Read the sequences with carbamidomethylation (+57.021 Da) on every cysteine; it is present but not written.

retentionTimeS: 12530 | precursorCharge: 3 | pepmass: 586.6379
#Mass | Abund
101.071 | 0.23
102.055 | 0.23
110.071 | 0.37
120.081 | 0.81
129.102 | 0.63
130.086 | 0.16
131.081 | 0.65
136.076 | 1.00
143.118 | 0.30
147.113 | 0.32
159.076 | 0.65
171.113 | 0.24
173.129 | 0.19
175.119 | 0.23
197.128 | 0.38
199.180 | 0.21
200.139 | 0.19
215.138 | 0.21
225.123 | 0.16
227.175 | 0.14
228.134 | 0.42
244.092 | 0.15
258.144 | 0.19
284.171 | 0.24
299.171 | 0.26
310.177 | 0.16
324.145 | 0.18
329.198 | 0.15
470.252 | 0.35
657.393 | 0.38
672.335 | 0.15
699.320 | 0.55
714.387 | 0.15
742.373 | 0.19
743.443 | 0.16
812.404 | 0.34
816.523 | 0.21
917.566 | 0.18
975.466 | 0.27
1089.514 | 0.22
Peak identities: 147.113 is y1 +K; 284.171 is y2 +H; 470.252 is y3 +W; 699.320 is y5 +NN[+0.9840]; 812.404 is y6 +I; 975.466 is y7 +Y; 1089.514 is y8 +N; 159.076 is b2 +SA; 258.144 is b3 +V; 129.102 is y1-H2O; 130.086 is y1-NH3; 742.373 is y12-NH3++; 131.081 is a2; 143.118 is internal AV-CO; 171.113 is internal AV; 199.180 is internal LL-CO; 200.139 is internal VQ-CO; 227.175 is internal LL; 228.134 is internal VQ; 299.171 is internal AVQ; 324.145 is internal WH; 101.071 is imm(Q); 110.071 is imm(H); 136.076 is imm(Y)
Top hit: SAVQGLLNYINN[+0.9840]WHK, 0.65 or SAVQGLLNYIN[+0.9840]NWHK, 0.35
The site of the modification is ambiguous.
Observed mass: 1756.892 Da

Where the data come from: The material is from Homo sapiens. The sample: material: ejaculated spermatozoa. The enzyme used for digestion was trypsin. The data were collected using HCD fragmentation.